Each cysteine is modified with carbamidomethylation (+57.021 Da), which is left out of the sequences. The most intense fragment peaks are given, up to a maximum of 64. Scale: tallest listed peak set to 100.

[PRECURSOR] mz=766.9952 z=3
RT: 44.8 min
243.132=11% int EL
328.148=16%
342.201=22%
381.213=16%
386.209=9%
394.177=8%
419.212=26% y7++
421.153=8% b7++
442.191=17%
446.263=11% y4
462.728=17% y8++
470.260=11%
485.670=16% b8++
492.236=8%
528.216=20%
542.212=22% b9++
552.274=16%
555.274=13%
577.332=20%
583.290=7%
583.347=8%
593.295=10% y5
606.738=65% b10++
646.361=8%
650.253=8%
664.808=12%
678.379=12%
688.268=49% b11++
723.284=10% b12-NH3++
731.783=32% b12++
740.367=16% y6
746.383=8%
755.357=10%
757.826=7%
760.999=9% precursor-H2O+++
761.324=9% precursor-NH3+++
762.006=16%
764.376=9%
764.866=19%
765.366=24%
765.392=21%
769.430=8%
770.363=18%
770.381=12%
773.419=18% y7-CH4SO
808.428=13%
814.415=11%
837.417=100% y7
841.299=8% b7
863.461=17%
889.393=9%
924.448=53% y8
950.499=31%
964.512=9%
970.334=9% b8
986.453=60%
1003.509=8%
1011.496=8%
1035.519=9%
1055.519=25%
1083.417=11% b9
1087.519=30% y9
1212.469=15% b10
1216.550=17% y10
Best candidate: KDDDHDDELEYSPFM[Oxidation]GIEK, 0.99
PTMs: oxidation on M15 | Error: +0.2 ppm | Share of listed intensity explained: 50% | Protein match: Coatomer subunit gamma (At4g34450, Q0WW26) | Protein positions: 8-26 | Taxon: Arabidopsis thaliana | Order taken from the database: K1-D7, G16-K19

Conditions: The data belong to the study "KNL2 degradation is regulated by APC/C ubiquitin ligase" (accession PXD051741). Sample source (organism): Arabidopsis thaliana. The peptides result from digestion with trypsin. Instrument of acquisition: maXis.